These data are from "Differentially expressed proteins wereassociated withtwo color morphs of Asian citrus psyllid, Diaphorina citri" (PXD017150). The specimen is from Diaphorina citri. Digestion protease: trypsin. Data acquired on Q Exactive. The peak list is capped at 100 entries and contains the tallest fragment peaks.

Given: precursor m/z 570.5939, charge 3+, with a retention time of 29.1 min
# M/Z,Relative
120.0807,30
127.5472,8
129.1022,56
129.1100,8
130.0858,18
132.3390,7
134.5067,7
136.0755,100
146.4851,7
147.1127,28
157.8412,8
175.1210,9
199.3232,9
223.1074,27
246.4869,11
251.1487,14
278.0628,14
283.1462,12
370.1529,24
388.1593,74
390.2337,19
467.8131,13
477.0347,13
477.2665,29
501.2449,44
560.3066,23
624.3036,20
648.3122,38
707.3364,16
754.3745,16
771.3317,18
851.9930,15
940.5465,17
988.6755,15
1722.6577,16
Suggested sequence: SYHIFYQM[Oxidation]M[Oxidation]SGSVK
Probability: 99%
Lower-ranked matches: none close
Mods: oxidation on M8 and oxidation on M9; Elemental formula: C76H112N18O23S2; Theoretical neutral mass: 1708.7589 Da; Share of listed intensity explained: 74%; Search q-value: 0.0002; Measured neutral mass: 1708.760 Da; Order taken from the database: S1-H3, Y6-Q7, G11-V13
Explained peaks: 120.0807 (immonium F); 129.1022 (y1-H2O); 130.0858 (y1-NH3); 136.0755 (immonium Y); 147.1127 (y1); 223.1074 (a2); 251.1487 (int. HI); 370.1529 (b3-H2O); 388.1593 (b3); 390.2337 (y4); 477.2665 (y5); 501.2449 (b4); 560.3066 (y6-CH4SO); 624.3036 (y6); 648.3122 (b5); 707.3364 (y7-CH4SO); 771.3317 (y7)